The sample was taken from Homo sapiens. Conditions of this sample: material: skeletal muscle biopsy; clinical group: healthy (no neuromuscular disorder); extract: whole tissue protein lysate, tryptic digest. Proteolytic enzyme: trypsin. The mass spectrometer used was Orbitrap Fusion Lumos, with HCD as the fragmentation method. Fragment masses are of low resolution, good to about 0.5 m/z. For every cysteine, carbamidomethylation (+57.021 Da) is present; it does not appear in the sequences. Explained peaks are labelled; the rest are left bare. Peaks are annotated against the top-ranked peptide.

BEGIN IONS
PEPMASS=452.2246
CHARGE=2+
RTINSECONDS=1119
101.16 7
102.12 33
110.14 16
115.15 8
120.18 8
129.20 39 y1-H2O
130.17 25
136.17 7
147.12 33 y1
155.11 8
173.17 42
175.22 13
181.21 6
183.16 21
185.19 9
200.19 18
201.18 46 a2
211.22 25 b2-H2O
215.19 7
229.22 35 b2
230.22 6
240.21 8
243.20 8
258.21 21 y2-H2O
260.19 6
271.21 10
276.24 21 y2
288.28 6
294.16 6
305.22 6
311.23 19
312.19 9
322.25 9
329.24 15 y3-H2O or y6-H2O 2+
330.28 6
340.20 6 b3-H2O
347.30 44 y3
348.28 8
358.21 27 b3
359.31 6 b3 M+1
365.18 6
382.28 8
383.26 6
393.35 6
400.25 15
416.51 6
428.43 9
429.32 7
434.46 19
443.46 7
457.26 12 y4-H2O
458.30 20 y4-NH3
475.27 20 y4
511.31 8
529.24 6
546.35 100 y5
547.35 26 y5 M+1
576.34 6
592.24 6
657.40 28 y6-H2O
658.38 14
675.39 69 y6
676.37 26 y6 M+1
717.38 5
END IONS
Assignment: [+27.9949]-SLEAQAEK 0.85
Chemical formula: C37H62N10O16 | Bond coverage: 6 of 7 | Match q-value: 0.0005 | Neutral mass: 902.435 Da | Residues the ladder does not order: S1-L2